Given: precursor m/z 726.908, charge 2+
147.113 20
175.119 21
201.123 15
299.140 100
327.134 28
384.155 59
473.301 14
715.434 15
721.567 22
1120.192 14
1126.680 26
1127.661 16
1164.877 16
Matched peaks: 299.140 a2 | 384.155 b3 | 327.134 b2 | 1126.680 y10 | 147.113 y1 | 715.434 y6
Hits:
1) YYGLQILENVIK 0.90
Mods: none; Calculated monoisotopic mass: 1451.8024 Da; Share of listed intensity explained: 68%; Bonds covered: 4 of 11; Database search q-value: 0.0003; Protein match: Exportin-1 (XPO1, O14980); Observed mass: 1451.801 Da; Order taken from the database: L4-I6, L7-I11

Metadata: Sample organism: Homo sapiens. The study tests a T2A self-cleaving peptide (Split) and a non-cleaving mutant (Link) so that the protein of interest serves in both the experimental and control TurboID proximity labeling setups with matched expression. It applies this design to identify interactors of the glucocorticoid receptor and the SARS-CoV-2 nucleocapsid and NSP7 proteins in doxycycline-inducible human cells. Sample conditions: material: cells; extract: streptavidin pull-down of biotinylated proteins. Digest: trypsin. Tandem mass spectra were obtained on Q Exactive HF. Fragment m/z values are singly charged equivalents where a charge could be assigned, and as recorded otherwise.